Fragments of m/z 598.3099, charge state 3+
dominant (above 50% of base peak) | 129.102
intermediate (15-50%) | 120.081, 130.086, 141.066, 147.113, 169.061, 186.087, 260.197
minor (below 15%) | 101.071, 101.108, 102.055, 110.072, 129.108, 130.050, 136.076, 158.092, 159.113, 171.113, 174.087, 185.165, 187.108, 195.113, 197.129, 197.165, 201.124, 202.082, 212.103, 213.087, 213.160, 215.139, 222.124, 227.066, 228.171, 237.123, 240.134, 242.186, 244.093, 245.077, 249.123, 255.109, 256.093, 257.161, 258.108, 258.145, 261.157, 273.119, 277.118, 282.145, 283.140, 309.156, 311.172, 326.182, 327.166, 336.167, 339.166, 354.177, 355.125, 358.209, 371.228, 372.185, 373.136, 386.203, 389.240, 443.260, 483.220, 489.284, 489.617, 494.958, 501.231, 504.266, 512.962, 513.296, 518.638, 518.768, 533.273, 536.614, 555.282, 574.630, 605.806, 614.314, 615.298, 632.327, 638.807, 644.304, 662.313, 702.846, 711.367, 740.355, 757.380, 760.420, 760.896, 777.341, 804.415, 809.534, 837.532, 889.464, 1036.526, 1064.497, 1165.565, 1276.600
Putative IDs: {"ANSVKQEFEKQDELK": "very high"}
Modified residues: none | Calculated mass: 1791.9003 Da | Explained intensity: 72% | Bond coverage: 13 of 14 | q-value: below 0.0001 | Precursor neutral mass: 1791.908 Da | Order not fixed by the main ion series: K5-Q6
Marked peaks: 101.07 = Q immonium, 101.11 = K immonium, 102.06 = E immonium, 120.08 = F immonium, 129.10 = y1-H2O, 130.09 = y1-NH3, 147.11 = y1, 158.09 = a2, 159.11 = internal SV-CO, 169.06 = b2-NH3, 174.09 = internal NS-CO, 186.09 = b2, 187.11 = internal SV, 202.08 = internal NS, 227.07 = internal DE-H2O, 228.17 = internal VK, 240.13 = internal EK-H2O, 242.19 = y2-H2O, 244.09 = internal QD, 245.08 = internal DE, 249.12 = internal EF-CO, 255.11 = b3-H2O, 256.09 = b3-NH3, 257.16 = internal KQ, 258.11 = internal QE, 258.15 = internal EK, 260.20 = y2, 273.12 = b3, 277.12 = internal EF, 354.18 = b4-H2O, 355.13 = internal QDE-H2O, 371.23 = y3-H2O, 372.19 = b4, 373.14 = internal QDE, 386.20 = internal KQE, 389.24 = y3, 443.26 = internal SVKQ, 501.23 = internal EKQD, 504.27 = y4, 518.77 = y8++, 533.27 = internal KQEF, 536.61 = y13+++, 574.63 = y14+++, 614.31 = y5-H2O, 615.30 = y5-NH3, 632.33 = y5, 638.81 = y10-NH3++, 702.85 = b12++, 711.37 = y11++, 740.36 = b7-NH3, 757.38 = b7, 760.42 = y6, 760.90 = y12++, 804.42 = y13++, 889.46 = y7, 1036.53 = y8, 1165.57 = y9, 1276.60 = y10-NH3

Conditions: The biological source of the sample is Mus musculus. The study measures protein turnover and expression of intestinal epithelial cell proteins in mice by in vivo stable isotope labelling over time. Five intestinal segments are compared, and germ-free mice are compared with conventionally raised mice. The peptides result from digestion with trypsin. Fragmented by HCD.